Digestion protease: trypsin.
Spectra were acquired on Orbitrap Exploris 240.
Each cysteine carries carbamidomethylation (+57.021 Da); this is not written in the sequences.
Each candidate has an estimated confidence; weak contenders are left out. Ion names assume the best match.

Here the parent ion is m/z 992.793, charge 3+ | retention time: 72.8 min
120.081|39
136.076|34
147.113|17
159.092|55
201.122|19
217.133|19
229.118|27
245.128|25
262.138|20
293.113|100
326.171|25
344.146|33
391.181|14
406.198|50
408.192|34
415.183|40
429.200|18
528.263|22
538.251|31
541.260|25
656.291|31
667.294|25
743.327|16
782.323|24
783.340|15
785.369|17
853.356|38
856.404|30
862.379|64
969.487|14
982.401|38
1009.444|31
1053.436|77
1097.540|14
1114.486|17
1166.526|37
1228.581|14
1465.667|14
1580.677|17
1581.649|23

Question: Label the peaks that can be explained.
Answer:
- y1+ +K, 147.113
- y2+ +D, 262.138
- y3+ +E, 391.181
- y4+ +F, 538.251
- y5+ +E, 667.294
- y6+ +D, 782.323
- y7+ +A, 853.356
- y8+ +E, 982.401
- y9+ +A, 1053.436
- y10+ +L, 1166.526
- y14+, 1580.677
- b2+ +VE, 229.118
- b3+ +D, 344.146
- b4+ +A, 415.183
- b5+ +I, 528.263
- b7+ +EQ, 785.369
- b8+ +A, 856.404
- b9+ +I, 969.487
- b10+ +Q, 1097.540
- a2+, 201.122
- internal EDAI, 429.200
- immonium F, 120.081
- immonium W, 159.092

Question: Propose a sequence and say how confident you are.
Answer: VEDAIEQAIQWLDGNQLAEADEFEDK
Match confidence: secure

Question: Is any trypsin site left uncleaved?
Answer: Zero missed sites.

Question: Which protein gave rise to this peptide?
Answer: Heat shock cognate 70 kDa 2 (OLEA9_A033723, A0A8S0RJZ2), residues 576 to 601.